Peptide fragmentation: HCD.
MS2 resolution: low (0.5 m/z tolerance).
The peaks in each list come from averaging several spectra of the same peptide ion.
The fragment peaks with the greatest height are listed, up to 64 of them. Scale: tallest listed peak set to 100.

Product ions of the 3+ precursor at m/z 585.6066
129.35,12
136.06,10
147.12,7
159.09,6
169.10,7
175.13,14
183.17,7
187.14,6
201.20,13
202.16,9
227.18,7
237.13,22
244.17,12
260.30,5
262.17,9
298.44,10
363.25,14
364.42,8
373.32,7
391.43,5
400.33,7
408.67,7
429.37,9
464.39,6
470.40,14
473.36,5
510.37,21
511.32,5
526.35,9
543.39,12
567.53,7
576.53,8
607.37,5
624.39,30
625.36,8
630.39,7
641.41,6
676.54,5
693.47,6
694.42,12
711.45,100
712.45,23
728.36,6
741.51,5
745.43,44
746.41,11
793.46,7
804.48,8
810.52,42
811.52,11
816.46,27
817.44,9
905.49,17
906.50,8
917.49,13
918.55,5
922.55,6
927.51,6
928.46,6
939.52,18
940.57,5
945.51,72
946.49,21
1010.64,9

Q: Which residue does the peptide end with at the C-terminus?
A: R, arginine.

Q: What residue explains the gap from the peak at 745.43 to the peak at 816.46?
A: The residue mass of alanine (A) is 71.04, which matches the gap of 71.03.

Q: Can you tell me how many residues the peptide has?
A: 16 residues in total.

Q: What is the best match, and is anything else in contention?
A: SRGQNSDAEVSNFTSR (confidence 0.99)

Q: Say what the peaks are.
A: y(1) 175.13; b(2)-NH3 227.18; b(2) 244.17; y(2) 262.17; y(3) 363.25; b(7)^2 373.32; b(4) 429.37; b(9)-H2O^2 464.39; y(8)^2 470.40; b(9)^2 473.36; y(4) 510.37; y(4)+i 511.32; b(5)-NH3 526.35; b(5) 543.39; y(5) 624.39; y(5)+i 625.36; b(6) 630.39; y(6)-H2O 693.47; y(6)-NH3 694.42; y(6) 711.45; y(6)+i 712.45; b(7) 745.43; b(7)+i 746.41; y(7)-NH3 793.46; y(7) 810.52; y(7)+i 811.52; b(8) 816.46; b(8)+i 817.44; y(8)-NH3 922.55; b(9)-H2O 927.51; y(8) 939.52; y(8)+i 940.57; b(9) 945.51; b(9)+i 946.49; y(9) 1010.64

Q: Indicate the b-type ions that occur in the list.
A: b2, b4, b5, b6, b7, b8 and b9.

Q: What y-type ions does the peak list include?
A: y1, y2, y3, y4, y5, y6, y7, y8 and y9.

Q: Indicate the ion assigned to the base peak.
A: The peak at m/z 711.45 is assigned to y(6), which represents the last 6 residues (SNFTSR), charge 1+.

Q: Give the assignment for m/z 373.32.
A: The m/z 373.32 peak is b(7)^2, meaning the first 7 residues (SRGQNSD), charge 2+.